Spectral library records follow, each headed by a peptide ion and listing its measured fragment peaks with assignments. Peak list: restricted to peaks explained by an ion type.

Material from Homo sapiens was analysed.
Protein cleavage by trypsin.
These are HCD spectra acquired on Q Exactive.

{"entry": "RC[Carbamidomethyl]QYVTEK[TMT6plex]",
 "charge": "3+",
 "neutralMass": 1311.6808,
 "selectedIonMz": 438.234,
 "mz": [136.0757, 230.1700, 300.1129, 317.1389, 376.2754, 417.2022, 445.1970, 487.3068, 505.3181, 580.2653, 588.3564, 606.3649, 608.2603, 679.3340, 707.3275],
 "intensity": [847, 515, 43, 371, 926, 359, 999, 111, 442, 904, 35, 892, 725, 148, 60],
 "assignment": ["imm(Y)", "cleaved tag", "b2-NH3", "b2", "y1", "a3", "b3", "y2-H2O", "y2", "a4", "y3-H2O", "y3", "b4", "a5", "b5"]}
Est. probability: 99%